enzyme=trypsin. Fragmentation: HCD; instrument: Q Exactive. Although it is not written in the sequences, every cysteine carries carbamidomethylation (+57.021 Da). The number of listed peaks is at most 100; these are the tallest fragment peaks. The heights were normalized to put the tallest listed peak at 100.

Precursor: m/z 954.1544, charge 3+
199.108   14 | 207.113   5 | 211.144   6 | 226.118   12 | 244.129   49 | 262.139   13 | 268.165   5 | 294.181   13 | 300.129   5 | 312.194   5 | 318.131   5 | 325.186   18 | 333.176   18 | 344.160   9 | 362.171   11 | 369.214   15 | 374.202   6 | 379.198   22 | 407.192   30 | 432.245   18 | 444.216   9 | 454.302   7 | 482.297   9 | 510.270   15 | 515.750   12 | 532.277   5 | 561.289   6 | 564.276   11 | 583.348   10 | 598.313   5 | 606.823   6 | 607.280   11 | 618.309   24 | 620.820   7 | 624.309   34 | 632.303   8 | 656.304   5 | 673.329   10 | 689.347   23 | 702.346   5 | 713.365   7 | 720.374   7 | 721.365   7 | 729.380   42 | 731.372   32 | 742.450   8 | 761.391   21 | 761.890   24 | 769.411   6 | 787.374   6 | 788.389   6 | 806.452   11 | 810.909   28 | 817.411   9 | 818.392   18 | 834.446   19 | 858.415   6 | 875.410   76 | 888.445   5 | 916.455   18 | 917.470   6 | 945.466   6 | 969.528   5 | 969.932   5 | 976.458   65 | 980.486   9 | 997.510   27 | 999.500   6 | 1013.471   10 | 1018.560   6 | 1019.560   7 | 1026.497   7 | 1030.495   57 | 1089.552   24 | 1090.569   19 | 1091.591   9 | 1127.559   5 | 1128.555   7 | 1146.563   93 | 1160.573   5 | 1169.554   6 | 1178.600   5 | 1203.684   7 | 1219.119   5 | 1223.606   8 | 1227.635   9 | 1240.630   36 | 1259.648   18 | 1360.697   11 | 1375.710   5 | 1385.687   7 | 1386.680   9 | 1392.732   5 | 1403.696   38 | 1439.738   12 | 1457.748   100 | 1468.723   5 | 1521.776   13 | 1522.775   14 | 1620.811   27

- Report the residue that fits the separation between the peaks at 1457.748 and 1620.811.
  The separation is 163.063, consistent with tyrosine (Y) at residue mass 163.063.

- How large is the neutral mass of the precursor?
  Take the m/z, subtract 1.00728, multiply what remains by 3, and you get 2859.441 Da.

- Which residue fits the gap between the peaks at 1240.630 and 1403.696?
  Difference 163.066, in line with tyrosine (Y) (residue mass 163.063).

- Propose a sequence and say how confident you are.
  1. TAAYPQVGQNPIYPTLGLTGEAGEVADK, secure

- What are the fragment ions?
  262.139 y2, 333.176 y3, 432.245 y4, 561.289 y5, 618.309 y6, 689.347 y7, 818.392 y8, 875.410 y9, 976.458 y10, 1089.552 y11, 1146.563 y12, 1259.648 y13, 1360.697 y14, 1457.748 y15, 729.380 y15++, 1620.811 y16, 810.909 y16++, 1227.635 y24++, 244.129 b3, 407.192 b4, 632.303 b6, 731.372 b7, 788.389 b8, 916.455 b9, 1030.495 b10, 1240.630 b12, 1403.696 b13, 1128.555 y12-H2O, 1439.738 y15-H2O, 720.374 y15-H2O++, 1219.119 y24-NH3++, 226.118 b3-H2O, 713.365 b7-H2O, 1013.471 b10-NH3, 1223.606 b12-NH3, 1385.687 b13-H2O, 1386.680 b13-NH3, 379.198 a4, 199.108 PT internal, 211.144 PI internal, 294.181 PTL-H2O internal, 300.129 GQN internal, 312.194 PTL internal, 325.186 PQV internal, 344.160 YPT-H2O internal, 362.171 YPT internal, 369.214 PTLG internal, 482.297 PTLGL internal, 510.270 PQVGQ internal, 583.348 PTLGLT internal, 624.309 PQVGQN internal

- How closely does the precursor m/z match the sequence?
  Expected m/z 954.1503; deviation +4.3 ppm.